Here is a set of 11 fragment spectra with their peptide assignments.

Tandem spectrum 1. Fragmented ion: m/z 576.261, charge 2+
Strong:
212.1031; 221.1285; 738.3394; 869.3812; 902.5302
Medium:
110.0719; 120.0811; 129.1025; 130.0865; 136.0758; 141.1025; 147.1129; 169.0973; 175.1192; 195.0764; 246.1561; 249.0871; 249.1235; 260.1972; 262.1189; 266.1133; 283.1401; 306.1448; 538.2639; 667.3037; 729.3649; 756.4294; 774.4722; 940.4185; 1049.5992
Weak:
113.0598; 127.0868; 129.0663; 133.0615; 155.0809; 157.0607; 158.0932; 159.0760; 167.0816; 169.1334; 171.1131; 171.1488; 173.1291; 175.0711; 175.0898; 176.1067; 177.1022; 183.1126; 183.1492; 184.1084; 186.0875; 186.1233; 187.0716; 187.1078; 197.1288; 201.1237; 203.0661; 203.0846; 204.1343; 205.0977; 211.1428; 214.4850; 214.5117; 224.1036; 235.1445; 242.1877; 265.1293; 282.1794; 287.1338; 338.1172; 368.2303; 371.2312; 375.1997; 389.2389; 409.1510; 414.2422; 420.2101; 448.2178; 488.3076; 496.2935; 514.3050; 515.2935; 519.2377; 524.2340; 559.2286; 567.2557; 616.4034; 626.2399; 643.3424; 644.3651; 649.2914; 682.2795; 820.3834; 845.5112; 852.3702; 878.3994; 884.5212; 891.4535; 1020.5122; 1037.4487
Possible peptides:
1) NPAMAEYEAR, confident
Cleavages seen: 9 of 9; Species: Mus musculus
Annotation: [(175.1192, "y1"), (246.1561, "y2"), (375.1997, "y3"), (538.2639, "y4"), (667.3037, "y5"), (738.3394, "y6"), (869.3812, "y7"), (940.4185, "y8"), (519.2377, "y9^2"), (212.1031, "b2"), (283.1401, "b3"), (158.0932, "y1-NH3"), (649.2914, "y5-H2O"), (195.0764, "b2-NH3"), (265.1293, "b3-H2O"), (266.1133, "b3-NH3"), (184.1084, "a2"), (567.2557, "precursor-H2O^2"), (136.0758, "immonium Y")]

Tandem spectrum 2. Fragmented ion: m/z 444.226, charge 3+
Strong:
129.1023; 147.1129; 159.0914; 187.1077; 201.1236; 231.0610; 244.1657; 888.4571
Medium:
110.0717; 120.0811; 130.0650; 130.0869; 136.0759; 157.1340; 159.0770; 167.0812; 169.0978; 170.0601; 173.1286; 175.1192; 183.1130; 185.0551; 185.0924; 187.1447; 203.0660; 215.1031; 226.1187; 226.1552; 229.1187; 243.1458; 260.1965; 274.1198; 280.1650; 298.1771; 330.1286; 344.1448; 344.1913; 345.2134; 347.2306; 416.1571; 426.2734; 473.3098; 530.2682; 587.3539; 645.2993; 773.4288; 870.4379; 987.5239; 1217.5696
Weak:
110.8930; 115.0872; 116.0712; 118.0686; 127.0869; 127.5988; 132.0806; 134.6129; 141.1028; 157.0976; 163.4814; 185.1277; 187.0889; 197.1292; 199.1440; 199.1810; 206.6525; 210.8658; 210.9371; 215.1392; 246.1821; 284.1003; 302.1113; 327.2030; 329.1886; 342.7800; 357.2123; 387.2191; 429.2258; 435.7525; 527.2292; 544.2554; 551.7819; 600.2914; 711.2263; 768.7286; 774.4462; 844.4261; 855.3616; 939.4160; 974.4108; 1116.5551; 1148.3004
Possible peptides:
1) IDDVDWNKTPK, confident
Cleavages seen: 10 of 10; Species: Mus musculus
Annotation: [(147.1129, "y1"), (244.1657, "y2"), (345.2134, "y3"), (473.3098, "y4"), (587.3539, "y5"), (773.4288, "y6"), (387.2191, "y6^2"), (888.4571, "y7"), (987.5239, "y8"), (551.7819, "y9^2"), (1217.5696, "y10"), (229.1187, "b2"), (344.1448, "b3"), (544.2554, "b9^2"), (129.1023, "y1-H2O"), (130.0869, "y1-NH3"), (226.1552, "y2-H2O"), (327.2030, "y3-H2O"), (870.4379, "y7-H2O"), (600.2914, "y10-H2O^2"), (201.1236, "a2"), (330.1286, "int(DDV)"), (344.1913, "int(NKT)"), (416.1571, "int(DWN)"), (429.2258, "int(WNK)"), (159.0914, "immonium W")]

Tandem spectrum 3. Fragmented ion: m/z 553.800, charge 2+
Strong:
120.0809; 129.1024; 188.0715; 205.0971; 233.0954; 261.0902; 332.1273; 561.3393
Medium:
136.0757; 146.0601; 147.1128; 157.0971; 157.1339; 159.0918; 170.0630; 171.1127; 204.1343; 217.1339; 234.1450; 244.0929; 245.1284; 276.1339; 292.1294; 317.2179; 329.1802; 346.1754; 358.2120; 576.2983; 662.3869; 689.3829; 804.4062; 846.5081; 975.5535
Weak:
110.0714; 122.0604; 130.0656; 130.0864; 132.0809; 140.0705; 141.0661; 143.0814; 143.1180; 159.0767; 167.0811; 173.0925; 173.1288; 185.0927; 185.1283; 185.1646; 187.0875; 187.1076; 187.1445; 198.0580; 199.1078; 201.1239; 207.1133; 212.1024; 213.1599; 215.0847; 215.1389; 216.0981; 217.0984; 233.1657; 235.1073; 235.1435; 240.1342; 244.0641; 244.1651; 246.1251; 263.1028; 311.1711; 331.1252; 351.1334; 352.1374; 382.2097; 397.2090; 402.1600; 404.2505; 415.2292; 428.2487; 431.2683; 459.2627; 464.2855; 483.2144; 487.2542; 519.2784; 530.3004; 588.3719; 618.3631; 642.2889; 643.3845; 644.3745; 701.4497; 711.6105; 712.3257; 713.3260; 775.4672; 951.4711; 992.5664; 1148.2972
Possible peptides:
1) MEAITPFLGK, confident
Cleavages seen: 9 of 9; Species: Mus musculus
Annotation: [(147.1128, "y1"), (204.1343, "y2"), (317.2179, "y3"), (464.2855, "y4"), (561.3393, "y5"), (662.3869, "y6"), (775.4672, "y7"), (846.5081, "y8"), (975.5535, "y9"), (261.0902, "b2"), (332.1273, "b3"), (129.1024, "y1-H2O"), (130.0864, "y1-NH3"), (187.1076, "y2-NH3"), (644.3745, "y6-H2O"), (233.0954, "a2"), (346.1754, "int(TPF)"), (358.2120, "int(PFL)"), (459.2627, "int(ITPF)"), (120.0809, "immonium F")]

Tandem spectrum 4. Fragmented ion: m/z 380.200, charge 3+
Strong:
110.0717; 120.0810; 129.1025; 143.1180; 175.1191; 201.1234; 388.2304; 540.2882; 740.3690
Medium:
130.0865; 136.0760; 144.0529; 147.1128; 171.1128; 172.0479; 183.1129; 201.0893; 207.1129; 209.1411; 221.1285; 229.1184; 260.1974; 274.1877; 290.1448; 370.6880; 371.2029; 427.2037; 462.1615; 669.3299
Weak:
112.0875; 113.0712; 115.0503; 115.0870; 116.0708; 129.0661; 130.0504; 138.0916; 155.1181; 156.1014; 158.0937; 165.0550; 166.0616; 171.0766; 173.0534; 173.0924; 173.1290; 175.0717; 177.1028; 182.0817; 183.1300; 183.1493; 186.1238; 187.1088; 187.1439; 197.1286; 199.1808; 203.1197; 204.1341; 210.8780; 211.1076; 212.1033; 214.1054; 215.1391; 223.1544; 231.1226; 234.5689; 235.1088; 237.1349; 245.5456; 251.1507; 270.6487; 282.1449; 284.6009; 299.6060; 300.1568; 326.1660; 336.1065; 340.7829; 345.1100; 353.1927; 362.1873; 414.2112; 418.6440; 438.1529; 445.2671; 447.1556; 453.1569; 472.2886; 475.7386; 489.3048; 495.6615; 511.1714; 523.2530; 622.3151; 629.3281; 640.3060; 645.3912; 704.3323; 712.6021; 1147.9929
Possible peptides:
1) AVEVAELHDR, confident
Cleavages seen: 8 of 9
Annotation: [(175.1191, "y1"), (290.1448, "y2"), (427.2037, "y3"), (214.1054, "y3^2"), (540.2882, "y4"), (270.6487, "y4^2"), (669.3299, "y5"), (740.3690, "y6"), (370.6880, "y6^2"), (171.1128, "b2"), (300.1568, "b3"), (158.0937, "y1-NH3"), (326.1660, "y5-H2O^2"), (475.7386, "y8-H2O^2"), (282.1449, "b3-H2O"), (143.1180, "a2"), (110.0717, "immonium H"), (112.0875, "immonium R-NH3")]

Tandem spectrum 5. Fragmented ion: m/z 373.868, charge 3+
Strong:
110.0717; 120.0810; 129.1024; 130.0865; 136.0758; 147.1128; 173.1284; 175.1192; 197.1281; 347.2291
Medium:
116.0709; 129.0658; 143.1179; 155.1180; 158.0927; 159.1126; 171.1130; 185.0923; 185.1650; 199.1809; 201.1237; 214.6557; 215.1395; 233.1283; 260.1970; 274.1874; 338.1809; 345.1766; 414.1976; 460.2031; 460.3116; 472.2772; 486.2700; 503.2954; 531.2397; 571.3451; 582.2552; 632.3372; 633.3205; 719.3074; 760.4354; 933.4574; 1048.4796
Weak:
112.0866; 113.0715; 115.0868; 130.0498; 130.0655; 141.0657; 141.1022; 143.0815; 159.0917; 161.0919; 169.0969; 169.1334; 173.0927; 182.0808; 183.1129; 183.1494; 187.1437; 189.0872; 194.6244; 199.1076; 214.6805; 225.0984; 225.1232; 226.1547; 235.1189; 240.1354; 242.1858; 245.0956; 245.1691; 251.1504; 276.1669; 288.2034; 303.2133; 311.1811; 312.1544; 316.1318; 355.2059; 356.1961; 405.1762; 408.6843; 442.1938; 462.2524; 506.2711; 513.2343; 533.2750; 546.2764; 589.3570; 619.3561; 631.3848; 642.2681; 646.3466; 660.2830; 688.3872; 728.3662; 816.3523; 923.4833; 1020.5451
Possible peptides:
1) KTDDAEISIK, confident
Cleavages seen: 7 of 9; Species: Mus musculus
Annotation: [(147.1128, "y1"), (260.1970, "y2"), (347.2291, "y3"), (460.3116, "y4"), (589.3570, "y5"), (345.1766, "b3"), (173.0927, "b3^2"), (460.2031, "b4"), (531.2397, "b5"), (660.2830, "b6"), (129.1024, "y1-H2O"), (130.0865, "y1-NH3"), (242.1858, "y2-H2O"), (571.3451, "y5-H2O"), (442.1938, "b4-H2O"), (513.2343, "b5-H2O"), (642.2681, "b6-H2O")]

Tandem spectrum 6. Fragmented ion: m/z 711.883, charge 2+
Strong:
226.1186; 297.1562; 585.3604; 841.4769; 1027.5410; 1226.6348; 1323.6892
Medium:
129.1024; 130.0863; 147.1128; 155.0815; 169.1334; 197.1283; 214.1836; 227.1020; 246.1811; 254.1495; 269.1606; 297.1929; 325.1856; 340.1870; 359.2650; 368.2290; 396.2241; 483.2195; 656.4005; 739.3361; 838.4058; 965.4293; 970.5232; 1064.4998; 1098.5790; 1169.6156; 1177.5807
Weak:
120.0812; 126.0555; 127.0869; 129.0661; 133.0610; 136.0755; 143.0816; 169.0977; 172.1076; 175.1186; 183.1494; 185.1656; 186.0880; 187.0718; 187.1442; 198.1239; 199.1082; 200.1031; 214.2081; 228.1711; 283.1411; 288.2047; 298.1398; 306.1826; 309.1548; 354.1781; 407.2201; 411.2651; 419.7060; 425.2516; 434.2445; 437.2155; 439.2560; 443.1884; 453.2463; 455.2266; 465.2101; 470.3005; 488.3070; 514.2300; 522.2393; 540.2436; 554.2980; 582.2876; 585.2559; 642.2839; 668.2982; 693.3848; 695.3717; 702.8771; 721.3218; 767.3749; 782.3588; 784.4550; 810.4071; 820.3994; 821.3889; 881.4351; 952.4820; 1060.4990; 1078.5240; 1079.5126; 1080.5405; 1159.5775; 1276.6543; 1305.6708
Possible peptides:
1) VPGAAGEGQAPELVK, confident
Cleavages seen: 14 of 14; Species: Mus musculus
Annotation: [(147.1128, "y1"), (246.1811, "y2"), (359.2650, "y3"), (488.3070, "y4"), (585.3604, "y5"), (656.4005, "y6"), (784.4550, "y7"), (841.4769, "y8"), (970.5232, "y9"), (1027.5410, "y10"), (1098.5790, "y11"), (1169.6156, "y12"), (1226.6348, "y13"), (1323.6892, "y14"), (197.1283, "b2"), (254.1495, "b3"), (325.1856, "b4"), (396.2241, "b5"), (453.2463, "b6"), (582.2876, "b7"), (767.3749, "b9"), (838.4058, "b10"), (1064.4998, "b12"), (1177.5807, "b13"), (1276.6543, "b14"), (129.1024, "y1-H2O"), (130.0863, "y1-NH3"), (228.1711, "y2-H2O"), (470.3005, "y4-H2O"), (1305.6708, "y14-H2O"), (820.3994, "b10-H2O"), (1159.5775, "b13-H2O"), (169.1334, "a2"), (297.1929, "a4"), (368.2290, "a5"), (425.2516, "a6"), (810.4071, "a10"), (702.8771, "precursor-H2O^2"), (127.0869, "int(PG-CO)"), (129.0661, "int(GA)"), (143.0816, "int(AA)"), (155.0815, "int(PG)"), (169.0977, "int(AP)"), (172.1076, "int(QA-CO)"), (186.0880, "int(GQ)"), (187.0718, "int(GE)"), (199.1082, "int(PE-CO)"), (200.1031, "int(QA)"), (226.1186, "int(PGA)"), (227.1020, "int(PE)"), (297.1562, "int(QAP)"), (298.1398, "int(APE)"), (340.1870, "int(PEL)"), (354.1781, "int(GQAP)"), (439.2560, "int(PELV)"), (483.2195, "int(PGAAGE)")]

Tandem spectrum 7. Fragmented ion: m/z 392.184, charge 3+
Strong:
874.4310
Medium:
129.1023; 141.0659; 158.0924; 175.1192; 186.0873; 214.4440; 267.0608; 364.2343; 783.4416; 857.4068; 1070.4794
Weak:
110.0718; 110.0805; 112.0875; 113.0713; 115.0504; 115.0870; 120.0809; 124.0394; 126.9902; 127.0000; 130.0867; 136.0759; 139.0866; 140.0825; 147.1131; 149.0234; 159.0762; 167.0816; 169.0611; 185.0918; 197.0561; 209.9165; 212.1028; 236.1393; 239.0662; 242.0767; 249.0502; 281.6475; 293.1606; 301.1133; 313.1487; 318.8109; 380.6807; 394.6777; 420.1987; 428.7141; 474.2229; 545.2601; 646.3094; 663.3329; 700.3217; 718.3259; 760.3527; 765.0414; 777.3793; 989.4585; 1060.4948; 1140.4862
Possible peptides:
1) NADPNTAC(cam)RR, confident
Cleavages seen: 7 of 9; Species: Mus musculus
Annotation: [(175.1192, "y1"), (281.6475, "y4^2"), (663.3329, "y5"), (777.3793, "y6"), (874.4310, "y7"), (989.4585, "y8"), (1060.4948, "y9"), (186.0873, "b2"), (301.1133, "b3"), (474.2229, "y3-NH3"), (545.2601, "y4-NH3"), (646.3094, "y5-NH3"), (760.3527, "y6-NH3"), (380.6807, "y6-NH3^2"), (857.4068, "y7-NH3"), (428.7141, "y7-H2O^2"), (169.0611, "b2-NH3"), (158.0924, "a2"), (212.1028, "int(PN)"), (313.1487, "int(PNT)"), (700.3217, "int(PNTAC(cam)R)"), (112.0875, "immonium R-NH3")]

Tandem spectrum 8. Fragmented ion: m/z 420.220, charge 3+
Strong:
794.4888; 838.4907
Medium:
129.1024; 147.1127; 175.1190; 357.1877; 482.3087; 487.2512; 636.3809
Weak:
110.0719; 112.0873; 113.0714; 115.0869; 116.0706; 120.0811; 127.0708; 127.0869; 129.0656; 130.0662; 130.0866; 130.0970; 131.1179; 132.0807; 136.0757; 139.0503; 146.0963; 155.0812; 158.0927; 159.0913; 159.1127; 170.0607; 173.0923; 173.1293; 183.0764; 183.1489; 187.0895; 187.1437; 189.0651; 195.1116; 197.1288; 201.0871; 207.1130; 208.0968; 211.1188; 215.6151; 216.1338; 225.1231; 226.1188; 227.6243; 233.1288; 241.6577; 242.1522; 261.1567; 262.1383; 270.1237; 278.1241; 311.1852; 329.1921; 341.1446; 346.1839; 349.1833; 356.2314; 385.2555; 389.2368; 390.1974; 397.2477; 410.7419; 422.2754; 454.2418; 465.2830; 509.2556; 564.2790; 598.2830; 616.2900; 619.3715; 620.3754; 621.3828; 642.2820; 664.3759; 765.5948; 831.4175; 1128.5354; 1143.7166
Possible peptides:
1) IQWSKEPQDK, fairly confident
Cleavages seen: 7 of 9; Species: Mus musculus
Annotation: [(147.1127, "y1"), (262.1383, "y2"), (390.1974, "y3"), (487.2512, "y4"), (616.2900, "y5"), (831.4175, "y7"), (509.2556, "y8^2"), (242.1522, "b2"), (129.1024, "y1-H2O"), (130.0866, "y1-NH3"), (187.0895, "y3-NH3^2"), (598.2830, "y5-H2O"), (1128.5354, "y9-NH3"), (564.2790, "y9-H2O^2"), (225.1231, "b2-NH3"), (159.0913, "immonium W")]

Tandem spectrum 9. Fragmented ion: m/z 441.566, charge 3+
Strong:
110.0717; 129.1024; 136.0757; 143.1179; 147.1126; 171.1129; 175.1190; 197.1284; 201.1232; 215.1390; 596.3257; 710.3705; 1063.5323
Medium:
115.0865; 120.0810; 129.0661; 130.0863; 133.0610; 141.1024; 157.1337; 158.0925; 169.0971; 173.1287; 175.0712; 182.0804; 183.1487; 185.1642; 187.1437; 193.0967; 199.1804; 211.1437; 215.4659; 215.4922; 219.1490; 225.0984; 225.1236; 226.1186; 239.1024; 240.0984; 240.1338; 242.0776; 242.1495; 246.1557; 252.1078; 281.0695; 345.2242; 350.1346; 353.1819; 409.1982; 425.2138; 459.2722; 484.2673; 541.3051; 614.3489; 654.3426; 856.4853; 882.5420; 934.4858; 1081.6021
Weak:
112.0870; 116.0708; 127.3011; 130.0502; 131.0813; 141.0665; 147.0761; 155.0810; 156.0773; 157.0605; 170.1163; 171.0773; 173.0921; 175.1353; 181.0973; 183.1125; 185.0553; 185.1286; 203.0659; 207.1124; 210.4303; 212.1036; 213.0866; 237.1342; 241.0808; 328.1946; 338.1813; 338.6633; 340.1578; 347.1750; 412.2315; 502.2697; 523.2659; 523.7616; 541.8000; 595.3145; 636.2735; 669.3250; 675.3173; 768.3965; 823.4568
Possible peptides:
1) EIQEINHNVAR, confident
Cleavages seen: 7 of 10; Species: Mus musculus
Annotation: [(175.1190, "y1"), (246.1557, "y2"), (345.2242, "y3"), (459.2722, "y4"), (596.3257, "y5"), (710.3705, "y6"), (823.4568, "y7"), (412.2315, "y7^2"), (158.0925, "y1-NH3"), (328.1946, "y3-NH3"), (347.1750, "y6-NH3^2"), (934.4858, "y8-H2O"), (1063.5323, "y9-NH3"), (225.1236, "b2-H2O"), (353.1819, "b3-H2O"), (595.3145, "b5-H2O"), (215.1390, "a2"), (110.0717, "immonium H"), (112.0870, "immonium R-NH3")]

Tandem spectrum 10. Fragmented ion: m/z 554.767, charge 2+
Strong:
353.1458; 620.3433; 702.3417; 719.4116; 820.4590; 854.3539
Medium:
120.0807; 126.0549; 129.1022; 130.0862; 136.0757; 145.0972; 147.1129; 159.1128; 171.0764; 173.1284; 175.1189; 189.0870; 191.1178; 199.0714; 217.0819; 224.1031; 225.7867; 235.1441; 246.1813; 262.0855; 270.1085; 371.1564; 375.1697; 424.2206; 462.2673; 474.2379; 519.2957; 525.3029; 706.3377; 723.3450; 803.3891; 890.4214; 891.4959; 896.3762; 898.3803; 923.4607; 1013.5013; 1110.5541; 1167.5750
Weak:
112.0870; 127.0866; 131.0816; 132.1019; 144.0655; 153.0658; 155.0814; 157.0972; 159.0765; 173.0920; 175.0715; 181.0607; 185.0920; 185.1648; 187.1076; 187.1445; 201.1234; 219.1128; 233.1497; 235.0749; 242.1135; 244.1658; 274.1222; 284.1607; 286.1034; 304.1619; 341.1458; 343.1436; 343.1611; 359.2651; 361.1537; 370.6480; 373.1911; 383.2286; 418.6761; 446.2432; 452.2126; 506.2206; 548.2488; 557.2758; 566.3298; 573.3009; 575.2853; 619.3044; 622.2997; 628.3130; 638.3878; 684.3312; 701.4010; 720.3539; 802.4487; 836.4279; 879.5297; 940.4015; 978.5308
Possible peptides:
1) AFSPSLSDER, fairly confident
Cleavages seen: 7 of 9; Species: Mus musculus
Annotation: [(175.1189, "y1"), (304.1619, "y2"), (506.2206, "y4"), (619.3044, "y5"), (706.3377, "y6"), (803.3891, "y7"), (890.4214, "y8"), (219.1128, "b2"), (191.1178, "a2"), (112.0870, "immonium R-NH3"), (120.0807, "immonium F")]

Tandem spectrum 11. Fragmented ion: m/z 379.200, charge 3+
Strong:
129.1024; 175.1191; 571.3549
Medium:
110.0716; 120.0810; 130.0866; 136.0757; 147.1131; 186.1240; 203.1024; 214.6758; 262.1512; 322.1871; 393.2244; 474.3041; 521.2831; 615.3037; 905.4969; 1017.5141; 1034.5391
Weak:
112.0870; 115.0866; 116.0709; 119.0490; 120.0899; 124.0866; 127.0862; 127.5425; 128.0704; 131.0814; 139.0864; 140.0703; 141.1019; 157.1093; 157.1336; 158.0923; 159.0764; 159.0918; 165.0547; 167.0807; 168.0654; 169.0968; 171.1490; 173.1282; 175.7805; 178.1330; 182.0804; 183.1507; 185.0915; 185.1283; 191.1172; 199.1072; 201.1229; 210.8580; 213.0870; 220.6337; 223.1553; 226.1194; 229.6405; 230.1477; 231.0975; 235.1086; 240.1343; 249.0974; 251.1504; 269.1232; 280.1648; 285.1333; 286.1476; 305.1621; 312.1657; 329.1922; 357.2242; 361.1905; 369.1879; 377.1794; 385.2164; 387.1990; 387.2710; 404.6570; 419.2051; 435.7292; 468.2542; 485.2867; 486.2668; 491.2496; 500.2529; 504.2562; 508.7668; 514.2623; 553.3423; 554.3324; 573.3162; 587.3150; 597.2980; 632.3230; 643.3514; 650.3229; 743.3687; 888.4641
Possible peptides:
1) TERVEQAFR, confident
Cleavages seen: 8 of 8; Species: Mus musculus
Annotation: [(175.1191, "y1"), (322.1871, "y2"), (393.2244, "y3"), (521.2831, "y4"), (650.3229, "y5"), (905.4969, "y7"), (1034.5391, "y8"), (231.0975, "b2"), (387.1990, "b3"), (486.2668, "b4"), (615.3037, "b5"), (743.3687, "b6"), (157.1093, "y1-H2O"), (158.0923, "y1-NH3"), (305.1621, "y2-NH3"), (504.2562, "y4-NH3"), (888.4641, "y7-NH3"), (1017.5141, "y8-NH3"), (508.7668, "y8-H2O^2"), (213.0870, "b2-H2O"), (369.1879, "b3-H2O"), (468.2542, "b4-H2O"), (597.2980, "b5-H2O"), (203.1024, "a2"), (587.3150, "a5"), (385.2164, "int(ERV)"), (514.2623, "int(ERVE)"), (112.0870, "immonium R-NH3"), (120.0810, "immonium F")]

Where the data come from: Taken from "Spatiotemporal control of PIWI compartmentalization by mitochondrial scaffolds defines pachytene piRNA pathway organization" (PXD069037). The sample was obtained from Mus musculus. Testis lysates immunoprecipitated with anti-ASZ1 or rabbit IgG on Protein A agarose; SDS elution, SP3 trypsin digestion; C18 PepMap 35-min gradient; Q Exactive HF-X, top-10 HCD DDA. The proteins underwent trypsin digestion. Where isotope peaks gave a fragment's charge, it was converted to its singly charged m/z.